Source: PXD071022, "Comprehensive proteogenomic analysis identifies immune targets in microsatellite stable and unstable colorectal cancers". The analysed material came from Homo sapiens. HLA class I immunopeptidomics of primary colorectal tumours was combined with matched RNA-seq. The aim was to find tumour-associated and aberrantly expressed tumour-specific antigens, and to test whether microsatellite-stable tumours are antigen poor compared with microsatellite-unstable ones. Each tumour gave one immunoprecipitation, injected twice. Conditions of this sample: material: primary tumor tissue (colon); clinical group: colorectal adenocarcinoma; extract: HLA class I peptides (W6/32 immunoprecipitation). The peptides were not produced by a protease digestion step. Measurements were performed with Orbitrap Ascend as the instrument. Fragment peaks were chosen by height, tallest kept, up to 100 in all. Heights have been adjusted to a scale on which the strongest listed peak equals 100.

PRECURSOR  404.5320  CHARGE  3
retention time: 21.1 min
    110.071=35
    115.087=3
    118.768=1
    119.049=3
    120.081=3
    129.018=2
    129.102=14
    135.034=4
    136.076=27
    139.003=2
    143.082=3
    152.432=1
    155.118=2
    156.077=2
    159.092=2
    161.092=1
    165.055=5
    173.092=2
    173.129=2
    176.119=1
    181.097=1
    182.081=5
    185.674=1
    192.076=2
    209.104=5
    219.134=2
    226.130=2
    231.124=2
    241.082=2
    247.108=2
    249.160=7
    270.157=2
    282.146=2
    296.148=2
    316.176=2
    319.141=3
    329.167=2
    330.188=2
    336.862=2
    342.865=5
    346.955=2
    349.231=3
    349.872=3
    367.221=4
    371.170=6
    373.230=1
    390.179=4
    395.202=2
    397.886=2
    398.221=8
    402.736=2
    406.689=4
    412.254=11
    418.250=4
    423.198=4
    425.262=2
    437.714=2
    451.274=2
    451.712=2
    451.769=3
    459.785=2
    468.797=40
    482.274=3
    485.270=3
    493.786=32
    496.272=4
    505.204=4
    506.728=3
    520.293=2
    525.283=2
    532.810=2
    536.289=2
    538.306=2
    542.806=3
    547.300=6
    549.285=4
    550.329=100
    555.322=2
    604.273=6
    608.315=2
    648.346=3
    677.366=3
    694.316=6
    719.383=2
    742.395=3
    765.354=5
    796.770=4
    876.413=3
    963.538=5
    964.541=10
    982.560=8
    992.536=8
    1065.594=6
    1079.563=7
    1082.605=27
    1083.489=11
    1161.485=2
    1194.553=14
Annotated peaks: [(182.081, "y1 +Y"), (319.141, "y2 +H"), (390.179, "y3 +A"), (505.204, "y4 +D"), (604.273, "y5 +V"), (371.170, "y6^2 +H"), (406.689, "y7^2 +A"), (506.728, "y9^2 +AE"), (1083.489, "y10 +A"), (608.315, "b6"), (296.148, "b6-NH3^2"), (110.071, "H immonium"), (136.076, "Y immonium")]
Assignment: KAAEAHVDAHY
Confidence: near certain
Not ruled out: none found
Monoisotopic mass: 1210.5731 Da | Error: +0.9 ppm | Explained intensity: 19% | Bonds covered: 9 of 10 | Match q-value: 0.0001 | Species: Homo sapiens | Order not shown by the fragments: A3-E4